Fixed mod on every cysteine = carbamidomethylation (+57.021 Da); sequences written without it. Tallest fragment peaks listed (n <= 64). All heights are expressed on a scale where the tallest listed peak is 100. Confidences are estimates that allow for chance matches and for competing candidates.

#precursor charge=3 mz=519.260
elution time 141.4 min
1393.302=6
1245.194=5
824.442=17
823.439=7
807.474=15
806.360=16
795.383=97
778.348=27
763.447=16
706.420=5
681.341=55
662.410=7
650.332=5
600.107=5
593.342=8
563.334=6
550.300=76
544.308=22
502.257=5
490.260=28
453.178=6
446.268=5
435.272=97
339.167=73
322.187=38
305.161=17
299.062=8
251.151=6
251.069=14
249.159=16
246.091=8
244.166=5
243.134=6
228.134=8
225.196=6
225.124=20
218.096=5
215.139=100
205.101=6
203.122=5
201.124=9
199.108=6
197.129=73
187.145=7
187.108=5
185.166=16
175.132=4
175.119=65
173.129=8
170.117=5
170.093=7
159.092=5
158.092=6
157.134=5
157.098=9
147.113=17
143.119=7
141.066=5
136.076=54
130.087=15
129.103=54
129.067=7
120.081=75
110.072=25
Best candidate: [+43.0058]-AKFEELNMDLFR
Confidence: 99%
Formula: C69H106N18O21S
Intensity explained: 49%
Protein match: Endoplasmic reticulum chaperone BiP (HSPA5, P11021)
Location: 325-336
Protein's organism: Homo sapiens
Precursor neutral mass: 1554.758 Da
Assigned peaks: {"175.119": "y1", "322.187": "y2", "435.272": "y3", "550.300": "y4", "681.341": "y5", "795.383": "y6", "158.092": "y1-NH3", "305.161": "y2-NH3", "215.139": "int EL-CO", "218.096": "int NM-CO", "225.124": "int EL-H2O", "228.134": "int LN", "243.134": "int EL", "246.091": "int NM", "120.081": "imm. F"}

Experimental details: This one is from Homo sapiens. Recorded for this sample: material: colon mucosa biopsy (sigmoid); clinical group: ulcerative colitis (non-inflamed tissue); method: nanoLC C18, Q Exactive Plus, positive DDA, label-free. Protein cleavage by trypsin. The technique used to fragment the peptides was HCD.